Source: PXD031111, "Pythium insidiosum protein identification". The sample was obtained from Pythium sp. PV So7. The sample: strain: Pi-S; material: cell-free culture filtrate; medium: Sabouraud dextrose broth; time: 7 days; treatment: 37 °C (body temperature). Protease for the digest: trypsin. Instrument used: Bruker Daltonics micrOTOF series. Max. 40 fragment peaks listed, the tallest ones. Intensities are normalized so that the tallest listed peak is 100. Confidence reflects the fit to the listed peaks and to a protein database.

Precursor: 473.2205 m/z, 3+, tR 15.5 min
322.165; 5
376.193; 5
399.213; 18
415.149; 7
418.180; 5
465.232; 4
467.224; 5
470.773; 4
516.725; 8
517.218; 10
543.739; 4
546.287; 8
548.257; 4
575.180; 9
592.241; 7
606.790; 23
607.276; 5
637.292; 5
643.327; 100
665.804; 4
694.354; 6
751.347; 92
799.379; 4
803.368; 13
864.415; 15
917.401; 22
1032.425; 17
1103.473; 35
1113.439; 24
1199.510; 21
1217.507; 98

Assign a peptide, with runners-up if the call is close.
SINADNC[Carbamidomethyl]PFSHR (secure)

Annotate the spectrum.
y(5)^2 at 322.165, y(3) at 399.213, y(8)^2 at 516.725, y(4) at 546.287, y(5) at 643.327, y(11)^2 at 665.804, y(6) at 803.368, y(7) at 917.401, y(8) at 1032.425, y(9) at 1103.473, y(10)-18 at 1199.510, y(10) at 1217.507

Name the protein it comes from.
Secreted protein (P43SY_003259, A0AAD5LY09, Pythium insidiosum), residues 78 to 89; it is shared, with other genes numbering 3.